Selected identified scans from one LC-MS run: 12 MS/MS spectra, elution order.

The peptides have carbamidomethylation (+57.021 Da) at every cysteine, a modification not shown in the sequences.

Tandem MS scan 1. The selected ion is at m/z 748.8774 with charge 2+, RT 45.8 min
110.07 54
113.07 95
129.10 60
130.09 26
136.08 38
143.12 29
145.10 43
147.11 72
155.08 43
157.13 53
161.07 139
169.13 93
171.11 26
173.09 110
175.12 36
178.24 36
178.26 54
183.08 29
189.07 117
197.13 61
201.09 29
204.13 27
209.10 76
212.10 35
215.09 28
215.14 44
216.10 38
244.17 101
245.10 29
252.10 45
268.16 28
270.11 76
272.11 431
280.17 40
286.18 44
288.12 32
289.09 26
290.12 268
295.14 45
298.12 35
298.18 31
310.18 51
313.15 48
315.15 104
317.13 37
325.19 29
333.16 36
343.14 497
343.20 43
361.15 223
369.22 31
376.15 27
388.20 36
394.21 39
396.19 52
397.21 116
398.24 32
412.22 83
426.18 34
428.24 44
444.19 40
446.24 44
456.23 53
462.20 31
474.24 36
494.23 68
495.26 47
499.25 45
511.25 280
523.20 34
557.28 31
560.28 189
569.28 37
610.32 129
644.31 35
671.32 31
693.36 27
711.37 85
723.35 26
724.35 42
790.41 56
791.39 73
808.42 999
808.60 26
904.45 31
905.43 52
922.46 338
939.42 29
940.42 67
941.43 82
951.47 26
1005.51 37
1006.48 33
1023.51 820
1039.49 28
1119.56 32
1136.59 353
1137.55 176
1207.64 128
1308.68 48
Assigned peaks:
- 129.10: y1-18
- 130.09: y1-17
- 136.08: immonium Y
- 145.10: internal TA-28
- 147.11: y1
- 155.08: internal TA-18
- 161.07: a2
- 173.09: internal TA
- 189.07: b2
- 197.13: internal IT-18
- 212.10: internal NP
- 215.14: internal IT
- 216.10: internal TN
- 268.16: internal TAI-18
- 272.11: b3-18
- 280.17: internal PTV-18
- 286.18: internal TAI
- 290.12: b3
- 295.14: internal TNP-18
- 298.18: internal PTV
- 310.18: y2
- 313.15: internal TNP
- 333.16: a4
- 343.14: b4-18
- 361.15: b4
- 397.21: y3
- 412.22: internal NPTV
- 446.24: a5
- 456.23: b5-18
- 474.24: b5
- 494.23: y4-17
- 499.25: internal PTVNS
- 511.25: y4
- 557.28: b6-18
- 560.28: y10-17^2
- 610.32: y5
- 671.32: b7-18
- 693.36: y6-18
- 711.37: y6
- 790.41: y7-18
- 791.39: y7-17
- 808.42: y7
- 904.45: y8-18
- 905.43: y8-17
- 922.46: y8
- 1005.51: y9-18
- 1006.48: y9-17
- 1023.51: y9
- 1119.56: y10-17
- 1136.59: y10
- 1207.64: y11
- 1308.68: y12
Sequence: GMTAITNPTVNSYK
Confidence: very high
Alternatives: nothing close

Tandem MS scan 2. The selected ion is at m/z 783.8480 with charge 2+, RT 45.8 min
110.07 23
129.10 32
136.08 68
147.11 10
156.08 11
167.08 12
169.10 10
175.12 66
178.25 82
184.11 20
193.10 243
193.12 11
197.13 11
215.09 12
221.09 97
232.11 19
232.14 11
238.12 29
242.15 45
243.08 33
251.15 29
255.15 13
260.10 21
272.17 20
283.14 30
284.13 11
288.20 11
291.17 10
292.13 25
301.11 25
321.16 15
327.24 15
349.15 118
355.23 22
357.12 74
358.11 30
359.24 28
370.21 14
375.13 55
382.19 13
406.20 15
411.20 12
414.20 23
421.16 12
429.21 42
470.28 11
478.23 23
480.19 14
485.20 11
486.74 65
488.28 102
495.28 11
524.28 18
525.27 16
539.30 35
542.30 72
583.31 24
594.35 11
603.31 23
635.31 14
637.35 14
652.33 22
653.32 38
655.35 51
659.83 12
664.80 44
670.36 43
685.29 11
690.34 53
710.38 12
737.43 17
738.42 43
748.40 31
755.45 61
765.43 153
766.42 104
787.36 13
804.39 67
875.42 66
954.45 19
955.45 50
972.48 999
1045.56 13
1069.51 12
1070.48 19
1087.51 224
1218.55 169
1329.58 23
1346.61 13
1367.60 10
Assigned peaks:
- 136.08: immonium Y
- 169.10: internal PA
- 175.12: y1
- 193.10: a2
- 221.09: b2
- 232.11: internal QM-28
- 260.10: internal QM
- 283.14: internal PAN
- 284.13: internal DPA
- 288.20: y2
- 292.13: internal YQ
- 321.16: a3
- 349.15: b3
- 359.24: y3
- 375.13: internal QMD
- 429.21: y8-18^2
- 478.23: y9-17^2
- 480.19: b4
- 485.20: internal PANSD
- 486.74: y9^2
- 488.28: y4
- 603.31: y5
- 664.80: y12-18^2
- 690.34: y6
- 787.36: y7-17
- 804.39: y7
- 875.42: y8
- 955.45: y9-17
- 972.48: y9
- 1070.48: y10-17
- 1087.51: y10
- 1218.55: y11
- 1329.58: y12-17
- 1346.61: y12
Sequence: GYQMDPANSDEALR
Confidence: very high
Alternatives: nothing close

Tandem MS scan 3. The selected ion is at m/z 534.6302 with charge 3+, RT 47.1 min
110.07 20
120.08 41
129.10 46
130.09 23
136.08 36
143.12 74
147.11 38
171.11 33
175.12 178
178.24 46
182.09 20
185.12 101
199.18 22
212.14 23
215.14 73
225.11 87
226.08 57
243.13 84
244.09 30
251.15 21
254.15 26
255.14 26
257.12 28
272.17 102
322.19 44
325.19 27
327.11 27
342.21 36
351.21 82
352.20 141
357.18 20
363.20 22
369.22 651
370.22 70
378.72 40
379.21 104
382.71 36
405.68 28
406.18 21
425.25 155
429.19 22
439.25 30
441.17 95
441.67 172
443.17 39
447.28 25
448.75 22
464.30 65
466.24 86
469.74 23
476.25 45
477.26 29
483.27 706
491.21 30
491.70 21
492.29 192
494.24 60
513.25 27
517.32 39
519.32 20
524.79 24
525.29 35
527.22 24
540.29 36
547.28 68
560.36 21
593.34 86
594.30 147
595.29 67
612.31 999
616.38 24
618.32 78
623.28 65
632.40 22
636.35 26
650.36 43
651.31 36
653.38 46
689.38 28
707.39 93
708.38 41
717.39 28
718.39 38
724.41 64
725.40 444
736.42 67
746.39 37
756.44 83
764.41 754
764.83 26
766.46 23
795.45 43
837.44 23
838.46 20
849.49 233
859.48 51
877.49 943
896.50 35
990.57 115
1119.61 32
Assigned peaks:
- 110.07: immonium H
- 143.12: a2
- 171.11: b2
- 175.12: y1
- 185.12: y3^2
- 215.14: internal IT
- 226.08: internal EN-18
- 243.13: internal IE
- 244.09: internal EN
- 251.15: internal HI
- 255.14: y2-17
- 272.17: y2
- 322.19: internal LAH
- 351.21: y3-18
- 352.20: y3-17
- 357.18: internal IEN
- 363.20: y6^2
- 369.22: y3
- 379.21: b4
- 382.71: b9^2
- 439.25: b10^2
- 464.30: a5
- 466.24: y4-17
- 483.27: y4
- 492.29: b5
- 547.28: y11-17^2
- 593.34: b6
- 594.30: y5-18
- 595.29: y5-17
- 612.31: y5
- 650.36: b7
- 689.38: b8-18
- 707.39: b8
- 725.40: y6
- 736.42: a9
- 746.39: b9-18
- 764.41: b9
- 849.49: a10
- 859.48: b10-18
- 877.49: b10
- 990.57: b11
- 1119.61: b12
Sequence: GLAHITGGGLIENPPR
Confidence: very high
Alternatives: nothing close
Further peaks fit a co-eluting peptide: GLTAALDHLR/2 at m/z 533.81, with y4 540.29, y5 653.38, y6 724.41, y7 795.45, y8 896.50

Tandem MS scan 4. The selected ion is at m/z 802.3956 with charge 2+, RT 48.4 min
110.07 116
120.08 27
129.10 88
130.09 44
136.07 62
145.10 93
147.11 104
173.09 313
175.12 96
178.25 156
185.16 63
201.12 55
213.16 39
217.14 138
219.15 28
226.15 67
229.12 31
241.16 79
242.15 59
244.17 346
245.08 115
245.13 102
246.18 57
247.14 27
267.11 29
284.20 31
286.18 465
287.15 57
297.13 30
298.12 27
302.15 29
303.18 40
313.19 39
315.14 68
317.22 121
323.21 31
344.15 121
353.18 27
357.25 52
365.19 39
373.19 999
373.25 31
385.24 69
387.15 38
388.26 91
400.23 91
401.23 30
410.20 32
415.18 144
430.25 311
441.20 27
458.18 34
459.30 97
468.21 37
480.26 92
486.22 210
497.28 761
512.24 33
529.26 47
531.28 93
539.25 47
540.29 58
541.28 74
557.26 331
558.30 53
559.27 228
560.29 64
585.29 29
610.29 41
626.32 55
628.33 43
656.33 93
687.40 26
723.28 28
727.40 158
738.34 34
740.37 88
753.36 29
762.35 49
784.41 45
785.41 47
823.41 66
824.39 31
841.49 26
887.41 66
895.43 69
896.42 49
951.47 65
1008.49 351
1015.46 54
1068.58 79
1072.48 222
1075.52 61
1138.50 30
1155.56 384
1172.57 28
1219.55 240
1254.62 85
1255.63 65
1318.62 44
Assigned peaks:
- 120.08: immonium F
- 145.10: a2
- 173.09: b2
- 175.12: y1
- 284.20: internal ALV
- 286.18: b3
- 303.18: y3
- 357.25: a4
- 385.24: b4
- 400.23: y4
- 480.26: y5-17
- 497.28: y5
- 610.29: y11^2
- 626.32: y6
- 740.37: y7
- 823.41: y8-64
- 887.41: y8
- 951.47: y9-64
- 1008.49: y10-64
- 1015.46: y9
- 1072.48: y10
- 1155.56: y11-64
- 1219.55: y11
- 1254.62: y12-64
- 1318.62: y12
Sequence: TALVFGQM[Oxidation]NEPPGAR
Confidence: very high
Alternatives: nothing close

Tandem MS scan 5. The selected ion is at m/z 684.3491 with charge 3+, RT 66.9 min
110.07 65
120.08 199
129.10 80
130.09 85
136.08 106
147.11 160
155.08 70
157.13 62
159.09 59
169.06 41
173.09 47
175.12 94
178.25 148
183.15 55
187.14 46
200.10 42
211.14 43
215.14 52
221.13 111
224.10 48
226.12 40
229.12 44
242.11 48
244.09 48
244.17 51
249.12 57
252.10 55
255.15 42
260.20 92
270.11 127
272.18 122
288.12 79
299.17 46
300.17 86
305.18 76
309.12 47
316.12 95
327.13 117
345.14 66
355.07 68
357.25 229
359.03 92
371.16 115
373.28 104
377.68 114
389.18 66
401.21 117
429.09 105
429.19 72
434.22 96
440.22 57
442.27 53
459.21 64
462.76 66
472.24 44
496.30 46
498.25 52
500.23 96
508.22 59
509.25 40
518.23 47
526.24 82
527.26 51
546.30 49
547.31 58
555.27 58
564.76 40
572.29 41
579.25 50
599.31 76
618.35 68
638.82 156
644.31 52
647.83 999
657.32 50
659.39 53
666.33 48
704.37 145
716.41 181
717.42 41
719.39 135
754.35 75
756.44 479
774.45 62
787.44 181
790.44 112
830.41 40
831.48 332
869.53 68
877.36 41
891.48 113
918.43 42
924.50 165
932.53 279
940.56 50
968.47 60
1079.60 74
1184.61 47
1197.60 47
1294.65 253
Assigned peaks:
- 110.07: immonium H
- 159.09: immonium W
- 175.12: y1
- 244.09: b3
- 270.11: internal DAT-18
- 288.12: internal DAT
- 327.13: b4-18
- 345.14: b4
- 440.22: b5-18
- 462.76: y9^2
- 508.22: internal PGTDH
- 546.30: y5
- 579.25: internal PGTDHA
- 599.31: y12^2
- 638.82: y13-18^2
- 644.31: b6
- 647.83: y13^2
- 659.39: y6
- 704.37: y14^2
- 716.41: y7
- 787.44: y8
- 830.41: b17-18^2
- 924.50: y9
- 1197.60: y12
- 1294.65: y13
Sequence: GDATLWIPGTDHAGIATQAR
Confidence: very high
Alternatives: nothing close
Further peaks fit a co-eluting peptide: IPGAYHIDYQTATAIESAK/3 at m/z 683.68, with y1 147.11, b2 211.14, y3 305.18, y4 434.22, y5 547.31, y7 719.39, y8 790.44, y9 891.48

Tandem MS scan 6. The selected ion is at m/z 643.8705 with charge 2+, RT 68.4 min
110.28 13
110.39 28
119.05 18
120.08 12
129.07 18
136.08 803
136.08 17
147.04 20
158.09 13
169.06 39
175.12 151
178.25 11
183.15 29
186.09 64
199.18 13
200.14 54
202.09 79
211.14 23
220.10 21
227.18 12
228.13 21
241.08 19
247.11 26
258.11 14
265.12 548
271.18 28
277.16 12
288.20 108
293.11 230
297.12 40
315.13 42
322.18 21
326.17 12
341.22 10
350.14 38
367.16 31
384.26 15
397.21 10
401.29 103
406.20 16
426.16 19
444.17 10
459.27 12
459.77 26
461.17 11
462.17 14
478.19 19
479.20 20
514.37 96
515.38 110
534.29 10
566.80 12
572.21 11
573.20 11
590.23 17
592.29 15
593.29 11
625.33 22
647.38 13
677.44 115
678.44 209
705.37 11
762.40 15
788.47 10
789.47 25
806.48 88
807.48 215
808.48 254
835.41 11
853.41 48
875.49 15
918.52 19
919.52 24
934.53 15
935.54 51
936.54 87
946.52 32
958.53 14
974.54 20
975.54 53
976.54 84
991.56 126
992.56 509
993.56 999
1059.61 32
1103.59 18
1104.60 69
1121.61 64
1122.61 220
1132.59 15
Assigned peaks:
- 200.14: a2
- 228.13: b2
- 341.22: b3
- 534.29: y6
- 647.38: y7
- 762.40: y8
- 875.49: y9
- 946.52: y10
- 1059.61: y11
- 1122.61: b12-18
Sequence: NIIALDIGGTTAK
Confidence: high
Alternatives: nothing close
Further peaks fit a co-eluting peptide: YEGQEYLIIR/2 at m/z 642.34, with y1 175.12, y2 288.20, b2 293.11, b3 350.14, y3 401.29, b4 478.19, y4 514.37, y5 677.44, y6 806.48, y7 934.53, y8 991.56

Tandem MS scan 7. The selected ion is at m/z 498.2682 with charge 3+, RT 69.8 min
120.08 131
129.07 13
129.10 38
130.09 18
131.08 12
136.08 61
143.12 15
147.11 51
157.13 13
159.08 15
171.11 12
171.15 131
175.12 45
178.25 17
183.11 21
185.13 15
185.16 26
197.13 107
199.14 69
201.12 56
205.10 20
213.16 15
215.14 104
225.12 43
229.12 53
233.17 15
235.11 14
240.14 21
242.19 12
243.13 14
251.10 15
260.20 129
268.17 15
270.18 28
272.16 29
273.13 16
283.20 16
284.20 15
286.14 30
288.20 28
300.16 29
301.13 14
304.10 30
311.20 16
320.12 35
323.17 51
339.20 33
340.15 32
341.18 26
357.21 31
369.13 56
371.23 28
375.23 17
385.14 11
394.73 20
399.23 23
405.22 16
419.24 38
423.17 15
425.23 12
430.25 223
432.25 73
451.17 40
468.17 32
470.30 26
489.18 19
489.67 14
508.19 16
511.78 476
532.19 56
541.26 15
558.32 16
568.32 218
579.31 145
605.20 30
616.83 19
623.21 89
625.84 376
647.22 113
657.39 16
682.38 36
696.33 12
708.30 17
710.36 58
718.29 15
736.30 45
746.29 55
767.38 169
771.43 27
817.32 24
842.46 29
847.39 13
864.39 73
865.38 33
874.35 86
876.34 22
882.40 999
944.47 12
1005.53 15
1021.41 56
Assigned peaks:
- 120.08: immonium F
- 136.08: immonium Y
- 175.12: y1
- 215.14: a2
- 225.12: b2-18
- 243.13: b2
- 340.15: b3-18
- 394.73: y6^2
- 419.24: y3
- 430.25: y7^2
- 511.78: y8^2
- 558.32: y4-17
- 568.32: y9^2
- 616.83: y10-18^2
- 625.84: y10^2
- 657.39: y5-17
- 682.38: y11^2
- 771.43: y6-17
- 842.46: y7-17
- 1005.53: y8-17
Sequence: ELDLYANVRPFR
Confidence: very high
Alternatives: nothing close

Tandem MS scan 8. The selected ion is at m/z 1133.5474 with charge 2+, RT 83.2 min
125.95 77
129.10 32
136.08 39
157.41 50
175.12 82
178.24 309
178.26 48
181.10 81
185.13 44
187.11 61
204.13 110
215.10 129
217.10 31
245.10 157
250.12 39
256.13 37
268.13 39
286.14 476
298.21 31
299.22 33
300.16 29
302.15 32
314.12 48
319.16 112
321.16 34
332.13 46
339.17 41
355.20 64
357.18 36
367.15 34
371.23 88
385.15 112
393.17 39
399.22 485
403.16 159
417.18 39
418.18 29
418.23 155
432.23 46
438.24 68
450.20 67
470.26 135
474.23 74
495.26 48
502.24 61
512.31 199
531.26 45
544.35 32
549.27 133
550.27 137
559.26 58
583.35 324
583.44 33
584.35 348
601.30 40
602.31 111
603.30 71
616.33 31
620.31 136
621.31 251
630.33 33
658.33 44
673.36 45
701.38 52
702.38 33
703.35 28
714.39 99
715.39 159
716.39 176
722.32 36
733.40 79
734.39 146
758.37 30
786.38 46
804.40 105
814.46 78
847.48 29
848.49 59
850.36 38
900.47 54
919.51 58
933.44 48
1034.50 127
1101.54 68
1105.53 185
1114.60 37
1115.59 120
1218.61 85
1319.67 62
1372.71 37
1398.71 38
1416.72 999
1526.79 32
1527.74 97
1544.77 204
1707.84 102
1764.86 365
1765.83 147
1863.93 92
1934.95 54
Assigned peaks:
- 136.08: immonium Y
- 175.12: y1
- 181.10: b2-64
- 217.10: a2
- 245.10: b2
- 256.13: internal PSA
- 268.13: b3-64
- 314.12: b3-18
- 332.13: b3
- 339.17: b4-64
- 355.20: internal PSAV
- 385.15: b4-18
- 403.16: b4
- 432.23: y3
- 438.24: b5-64
- 495.26: b6-64
- 502.24: b5
- 531.26: a6
- 559.26: b6
- 601.30: y11-17^2
- 616.33: y5
- 673.36: y6
- 722.32: b7
- 786.38: y7-18
- 804.40: y7
- 850.36: b8
- 933.44: y8
- 1034.50: y9
- 1101.54: prec-64^2
- 1105.53: y10
- 1218.61: y11
- 1319.67: y12
- 1398.71: y13-18
- 1416.72: y13
- 1526.79: y14-18
- 1527.74: y14-17
- 1544.77: y14
- 1707.84: y15
- 1764.86: y16
- 1863.93: y17
- 1934.95: y18
Sequence: M[Oxidation]PSAVGYQPTLATEMGALQER
Confidence: very high
Alternatives: nothing close

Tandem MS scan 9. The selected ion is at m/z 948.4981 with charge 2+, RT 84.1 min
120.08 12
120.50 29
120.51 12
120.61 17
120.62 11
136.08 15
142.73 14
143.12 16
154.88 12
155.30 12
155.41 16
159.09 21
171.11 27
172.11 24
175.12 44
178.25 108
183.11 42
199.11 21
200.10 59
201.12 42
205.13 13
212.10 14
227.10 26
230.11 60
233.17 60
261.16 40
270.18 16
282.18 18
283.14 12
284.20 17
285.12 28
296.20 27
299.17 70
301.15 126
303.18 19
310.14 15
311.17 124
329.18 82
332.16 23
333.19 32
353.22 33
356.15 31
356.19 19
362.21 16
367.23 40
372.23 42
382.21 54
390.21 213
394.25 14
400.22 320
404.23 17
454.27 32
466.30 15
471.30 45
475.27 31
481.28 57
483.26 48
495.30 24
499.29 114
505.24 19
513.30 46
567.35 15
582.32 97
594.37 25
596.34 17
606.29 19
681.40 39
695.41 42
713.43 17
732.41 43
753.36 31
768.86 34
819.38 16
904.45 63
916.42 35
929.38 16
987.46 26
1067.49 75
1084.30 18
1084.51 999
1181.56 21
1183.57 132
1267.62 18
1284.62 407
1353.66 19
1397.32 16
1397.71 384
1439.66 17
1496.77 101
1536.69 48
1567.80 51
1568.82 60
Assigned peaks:
- 120.08: immonium F
- 136.08: immonium Y
- 143.12: internal AV-28
- 171.11: internal AV
- 172.11: internal QA-28
- 175.12: y1
- 183.11: b2-18
- 200.10: internal QA
- 201.12: b2
- 212.10: internal TQ-18
- 230.11: internal TQ
- 284.20: internal AVI
- 299.17: internal QAV
- 301.15: internal TQA
- 303.18: y2
- 311.17: b3-18
- 329.18: b3
- 332.16: internal PAY
- 372.23: a4
- 382.21: b4-18
- 390.21: y3
- 400.22: b4
- 471.30: a5
- 481.28: b5-18
- 499.29: b5
- 505.24: y4
- 594.37: b6-18
- 606.29: y5
- 695.41: b7-18
- 713.43: b7
- 753.36: y6
- 916.42: y7
- 987.46: y8
- 1067.49: y9-17
- 1084.51: y9
- 1183.57: y10
- 1284.62: y11
- 1397.71: y12
- 1496.77: y13
- 1567.80: y14
Sequence: VTQAVITVPAYFTDSQR
Confidence: very high
Alternatives: nothing close
Further peaks fit a co-eluting peptide: LFTPEENYGDGSIAAWK/2 at m/z 949.45, with b2 261.16, y2 333.19, b3 362.21, y3 404.23, y4 475.27, y7 732.41, y9 904.45, y11 1181.56

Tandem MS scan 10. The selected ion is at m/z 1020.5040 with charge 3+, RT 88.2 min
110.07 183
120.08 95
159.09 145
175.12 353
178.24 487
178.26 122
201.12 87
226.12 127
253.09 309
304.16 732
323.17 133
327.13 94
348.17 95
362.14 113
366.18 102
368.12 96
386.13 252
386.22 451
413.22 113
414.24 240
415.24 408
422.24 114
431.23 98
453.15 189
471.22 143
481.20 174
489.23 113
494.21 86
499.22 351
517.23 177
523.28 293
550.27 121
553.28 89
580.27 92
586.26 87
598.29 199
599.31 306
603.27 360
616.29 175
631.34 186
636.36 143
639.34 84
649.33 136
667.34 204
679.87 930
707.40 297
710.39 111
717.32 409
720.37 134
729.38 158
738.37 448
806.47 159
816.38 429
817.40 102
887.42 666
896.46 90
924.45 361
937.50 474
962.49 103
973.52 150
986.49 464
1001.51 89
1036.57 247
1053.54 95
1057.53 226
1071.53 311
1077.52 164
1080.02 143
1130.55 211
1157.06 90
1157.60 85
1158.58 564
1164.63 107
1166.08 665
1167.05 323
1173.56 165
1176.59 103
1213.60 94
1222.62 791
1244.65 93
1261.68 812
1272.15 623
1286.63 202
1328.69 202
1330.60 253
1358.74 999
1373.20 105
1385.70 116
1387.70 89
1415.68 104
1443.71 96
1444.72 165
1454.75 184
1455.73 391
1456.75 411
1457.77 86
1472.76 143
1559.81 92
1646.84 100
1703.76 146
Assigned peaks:
- 175.12: y1
- 304.16: y2
- 386.13: b5-18
- 489.23: a6
- 499.22: b6-18
- 517.23: b6
- 586.26: y5-17
- 598.29: b7-18
- 603.27: y5
- 616.29: b7
- 717.32: y6
- 729.38: b8
- 816.38: y7
- 887.42: y8
- 986.49: y9
- 1057.53: y10
- 1071.53: y20-17^2
- 1080.02: y20^2
- 1130.55: y21^2
- 1157.06: y22-18^2
- 1158.58: y11
- 1166.08: y22^2
- 1213.60: y23-18^2
- 1222.62: y23^2
- 1272.15: y24^2
- 1328.69: y25^2
- 1330.60: y13
- 1443.71: y14
- 1444.72: y14 isotope
- 1472.76: y29^2
Sequence: DGSGSIVIATTRPETMLGDTAVAVNPSDER
Confidence: very high
Alternatives: nothing close
Further peaks fit a co-eluting peptide: HDLTTVAWFSQESSNPPQVMVALHPNR/3 at m/z 1021.17, with b2 253.09, b3 366.18, y3 386.22, y4 523.28, y5 636.36, b6 667.34, y6 707.40, y7 806.47, y8 937.50, y9 1036.57, y10 1164.63, y11 1261.68, y12 1358.74, y14 1559.81, b15 1703.76

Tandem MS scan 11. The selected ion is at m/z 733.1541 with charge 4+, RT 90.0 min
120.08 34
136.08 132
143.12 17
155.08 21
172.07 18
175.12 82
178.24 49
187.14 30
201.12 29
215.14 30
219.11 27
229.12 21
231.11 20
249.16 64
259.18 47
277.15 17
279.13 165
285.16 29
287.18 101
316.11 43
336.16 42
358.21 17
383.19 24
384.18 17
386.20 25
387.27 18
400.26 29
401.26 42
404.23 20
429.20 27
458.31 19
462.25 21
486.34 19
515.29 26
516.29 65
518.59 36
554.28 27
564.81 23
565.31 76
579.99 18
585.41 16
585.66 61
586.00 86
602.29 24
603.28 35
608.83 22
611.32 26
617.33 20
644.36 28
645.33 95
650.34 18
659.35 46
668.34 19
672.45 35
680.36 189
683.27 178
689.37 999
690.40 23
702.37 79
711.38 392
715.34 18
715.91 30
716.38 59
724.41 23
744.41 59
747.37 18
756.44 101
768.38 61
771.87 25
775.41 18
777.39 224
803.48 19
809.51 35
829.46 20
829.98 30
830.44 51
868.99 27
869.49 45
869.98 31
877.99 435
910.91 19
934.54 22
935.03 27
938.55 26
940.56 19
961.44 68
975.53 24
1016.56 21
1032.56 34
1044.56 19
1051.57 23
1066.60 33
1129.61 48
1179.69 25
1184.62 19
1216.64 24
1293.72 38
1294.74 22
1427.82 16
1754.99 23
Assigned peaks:
- 136.08: immonium Y
- 175.12: y1
- 187.14: a2
- 215.14: b2
- 285.16: internal NGI
- 336.16: internal TAY
- 358.21: a4
- 386.20: b4
- 387.27: y3
- 462.25: internal PGIGH
- 486.34: y4
- 585.41: y5
- 585.66: y16^3
- 586.00: y16^3 isotope
- 672.45: y6
- 715.91: y12^2
- 744.41: y13^2
- 809.51: y7
- 829.46: y15^2
- 868.99: y16-18^2
- 869.49: y16-17^2
- 877.99: y16^2
- 934.54: y17^2
- 938.55: y8
- 1044.56: b10-18
- 1051.57: y19^2
- 1066.60: y9
- 1179.69: y10
- 1293.72: y11
- 1754.99: y16
Sequence: LTNGIEVTAYIPGIGHNLQEHSVVLVR
Confidence: very high
Alternatives: nothing close

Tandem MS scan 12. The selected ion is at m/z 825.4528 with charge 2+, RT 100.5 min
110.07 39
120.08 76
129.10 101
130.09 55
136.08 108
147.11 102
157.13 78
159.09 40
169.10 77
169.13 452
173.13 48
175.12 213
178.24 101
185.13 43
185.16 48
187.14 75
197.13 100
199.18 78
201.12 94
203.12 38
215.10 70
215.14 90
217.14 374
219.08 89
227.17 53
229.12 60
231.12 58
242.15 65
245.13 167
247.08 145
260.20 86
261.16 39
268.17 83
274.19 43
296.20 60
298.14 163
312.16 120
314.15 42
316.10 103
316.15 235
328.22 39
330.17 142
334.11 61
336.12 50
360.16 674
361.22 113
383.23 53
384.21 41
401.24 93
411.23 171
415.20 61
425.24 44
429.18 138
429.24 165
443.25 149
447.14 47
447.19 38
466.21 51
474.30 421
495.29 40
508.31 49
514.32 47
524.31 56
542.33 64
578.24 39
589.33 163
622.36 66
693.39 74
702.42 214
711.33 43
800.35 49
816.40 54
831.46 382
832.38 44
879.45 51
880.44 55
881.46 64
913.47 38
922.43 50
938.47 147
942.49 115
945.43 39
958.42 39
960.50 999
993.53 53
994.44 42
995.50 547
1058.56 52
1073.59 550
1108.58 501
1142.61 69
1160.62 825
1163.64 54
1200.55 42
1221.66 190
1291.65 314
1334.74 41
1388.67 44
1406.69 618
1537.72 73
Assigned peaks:
- 120.08: immonium F
- 129.10: y1-18
- 130.09: y1-17
- 147.11: y1
- 215.10: b2
- 260.20: y2
- 298.14: b3-18
- 312.16: internal DTL-18
- 316.15: b3
- 328.22: internal TLI
- 330.17: internal DTL
- 401.24: a4
- 411.23: b4-18
- 429.24: b4
- 443.25: internal DTLI
- 508.31: y4
- 524.31: b5-18
- 622.36: y5
- 693.39: y6
- 881.46: y8
- 938.47: y9
- 995.50: y10
- 1108.58: y11
- 1221.66: y12
- 1334.74: y13
Sequence: VDTLIIGGGMANTFLK
Confidence: very high
Alternatives: nothing close
Further peaks fit a co-eluting peptide: LMDMSIEELDLSVR/2 at m/z 825.91, with y1 175.12, b2 245.13, y2 274.19, b3 360.16, y3 361.22, y4 474.30, b5 578.24, y5 589.33, y7 831.46, y8 960.50, y9 1073.59, y10 1160.62, y11 1291.65, y12 1406.69, y13 1537.72

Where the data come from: The sample originates from Moorella thermoacetica ATCC 39073. Sample conditions: strain: ATCC 39073. Protease used: trypsin. MS/MS on Orbitrap Fusion Lumos, fragmentation by HCD.